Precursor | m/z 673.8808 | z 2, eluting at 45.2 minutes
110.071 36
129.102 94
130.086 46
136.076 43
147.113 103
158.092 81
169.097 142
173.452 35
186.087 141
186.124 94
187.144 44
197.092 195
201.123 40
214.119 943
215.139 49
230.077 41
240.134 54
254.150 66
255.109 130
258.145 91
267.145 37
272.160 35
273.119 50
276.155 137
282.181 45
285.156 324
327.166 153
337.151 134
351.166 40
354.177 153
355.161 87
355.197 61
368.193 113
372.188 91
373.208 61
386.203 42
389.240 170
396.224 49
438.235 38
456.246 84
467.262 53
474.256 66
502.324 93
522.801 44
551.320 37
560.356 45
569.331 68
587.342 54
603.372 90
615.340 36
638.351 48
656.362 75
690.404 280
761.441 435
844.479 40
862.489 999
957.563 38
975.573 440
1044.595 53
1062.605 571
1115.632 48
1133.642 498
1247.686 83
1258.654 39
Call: VNASLTASTLIEK [0.99]
Formula: C58H103N15O21 | Calculated mass: 1345.7453 Da | Precursor mass error: +1.3 ppm | Matched intensity: 83% | Bonds covered: 12 of 12 | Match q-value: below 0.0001 | Species: Sulfurospirillum multivorans | Order not shown by the fragments: none
Ion assignments: 147.113 is y1+, 276.155 is y2+, 389.240 is y3+, 502.324 is y4+, 603.372 is y5+, 690.404 is y6+, 761.441 is y7+, 862.489 is y8+, 975.573 is y9+, 1062.605 is y10+, 1133.642 is y11+, 1247.686 is y12+, 214.119 is b2+, 285.156 is b3+, 372.188 is b4+, 129.102 is y1-H2O+, 130.086 is y1-NH3+, 258.145 is y2-H2O+, 844.479 is y8-H2O+, 957.563 is y9-H2O+, 1044.595 is y10-H2O+, 522.801 is y10-H2O++, 1115.632 is y11-H2O+, 615.340 is y12-H2O++, 197.092 is b2-NH3+, 267.145 is b3-H2O+, 354.177 is b4-H2O+, 355.161 is b4-NH3+, 467.262 is b5-H2O+, 186.124 is a2+, 158.092 is internal NA-CO, 186.087 is internal NA, 187.144 is internal LT-CO, 201.123 is internal SL, 215.139 is internal LT, 254.150 is internal ASL-H2O, 255.109 is internal NAS-H2O, 272.160 is internal ASL, 273.119 is internal NAS, 373.208 is internal ASLT, 386.203 is internal NASL

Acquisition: Organisms in this study: Sulfurospirillum multivorans and Sulfurospirillum cavolei NBRC 109482. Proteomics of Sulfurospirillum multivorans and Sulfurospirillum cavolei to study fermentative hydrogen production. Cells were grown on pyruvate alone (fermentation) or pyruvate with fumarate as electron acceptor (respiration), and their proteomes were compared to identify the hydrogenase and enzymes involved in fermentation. The peptides come from proteins digested with trypsin. Fragmentation: HCD; instrument: Orbitrap Fusion.